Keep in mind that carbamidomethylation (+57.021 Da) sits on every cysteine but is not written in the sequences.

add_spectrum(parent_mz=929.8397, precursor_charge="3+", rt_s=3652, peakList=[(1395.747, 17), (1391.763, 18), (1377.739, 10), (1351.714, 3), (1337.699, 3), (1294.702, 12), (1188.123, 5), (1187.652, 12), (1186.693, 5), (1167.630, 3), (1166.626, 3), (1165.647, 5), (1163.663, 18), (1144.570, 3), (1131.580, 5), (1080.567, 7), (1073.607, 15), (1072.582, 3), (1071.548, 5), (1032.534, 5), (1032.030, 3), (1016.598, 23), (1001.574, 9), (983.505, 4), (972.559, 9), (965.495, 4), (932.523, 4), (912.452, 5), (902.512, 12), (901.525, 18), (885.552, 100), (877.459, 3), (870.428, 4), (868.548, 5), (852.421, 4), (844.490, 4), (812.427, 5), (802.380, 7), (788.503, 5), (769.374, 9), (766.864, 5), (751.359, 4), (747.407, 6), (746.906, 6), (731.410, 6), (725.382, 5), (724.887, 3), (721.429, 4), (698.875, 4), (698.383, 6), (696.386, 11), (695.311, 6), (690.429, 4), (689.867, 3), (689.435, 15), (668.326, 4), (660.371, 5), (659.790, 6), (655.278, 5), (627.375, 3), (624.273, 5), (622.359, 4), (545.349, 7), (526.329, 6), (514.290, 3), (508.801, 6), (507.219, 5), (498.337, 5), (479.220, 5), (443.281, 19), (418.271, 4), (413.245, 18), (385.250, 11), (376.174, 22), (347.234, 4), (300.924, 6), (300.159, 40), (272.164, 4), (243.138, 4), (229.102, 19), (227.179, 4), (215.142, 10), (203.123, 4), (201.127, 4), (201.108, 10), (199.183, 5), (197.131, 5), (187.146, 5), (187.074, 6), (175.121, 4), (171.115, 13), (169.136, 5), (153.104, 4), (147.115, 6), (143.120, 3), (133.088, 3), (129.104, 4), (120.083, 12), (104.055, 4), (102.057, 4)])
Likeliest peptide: LGEIITPHGTFQTPMFMPVGTLATVK via the M+1 peak
Reliability: 0.90
Modifications: none; Theoretical neutral mass: 2785.4547 Da; Matched intensity: 68%; Bonds covered: 18 of 25; Precursor neutral mass: 2786.497 Da (M+1 peak); Order not fixed by the main ion series: L1-G2, H8-F11, G20-L22, T24-V25
Identified fragments: 102.06 imm E, 104.06 imm M, 120.08 imm F, 129.10 y1-H2O+, 143.12 a2+, 147.12 y1+, 153.10 b2-H2O+, 169.14 internal-PV-CO, 171.12 b2+, 187.07 internal-GE, 187.15 internal-IT-CO, 197.13 internal-PV, 199.18 internal-II-CO, 201.11 internal-PM-CO, 201.13 y4-NH3++, 215.14 internal-IT, 227.18 internal-II, 229.10 internal-PM, 243.14 internal-EI, 272.16 a3+, 300.16 b3+, 347.23 y3+, 376.17 internal-PMF, 385.25 a4+, 413.25 b4+, 418.27 y4+, 443.28 y9++, 498.34 a5+, 507.22 internal-PMFM, 508.80 y10++, 526.33 b5+, 627.38 b6+, 668.33 internal-PHGTFQ, 689.44 y7+, 689.87 b13-NH3++, 696.39 y13++, 698.38 b13++, 746.91 b14++, 747.41 b14++ isotope, 788.50 y8+, 812.43 b15++, 885.55 y9+, 1016.60 y10+, 1032.03 y19++, 1032.53 y19++ isotope, 1080.57 y20++, 1163.66 y11+, 1166.63 b11+, 1167.63 b11+ isotope, 1294.70 b12+, 1377.74 b13-H2O+, 1391.76 y13+, 1395.75 b13+

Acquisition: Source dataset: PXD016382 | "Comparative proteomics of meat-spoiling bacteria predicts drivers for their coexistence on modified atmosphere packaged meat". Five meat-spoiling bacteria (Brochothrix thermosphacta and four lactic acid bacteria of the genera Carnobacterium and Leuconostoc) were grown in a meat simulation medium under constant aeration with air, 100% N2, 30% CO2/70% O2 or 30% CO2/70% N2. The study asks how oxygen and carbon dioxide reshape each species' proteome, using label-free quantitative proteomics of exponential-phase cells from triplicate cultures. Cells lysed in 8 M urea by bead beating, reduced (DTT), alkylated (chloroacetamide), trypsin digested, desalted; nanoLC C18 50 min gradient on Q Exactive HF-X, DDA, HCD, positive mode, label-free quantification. Experimental condition: material: bacterial cells; medium: meat simulation medium; time: exponential growth phase. Proteolytic enzyme: trypsin. Acquired on Q Exactive HF-X with HCD.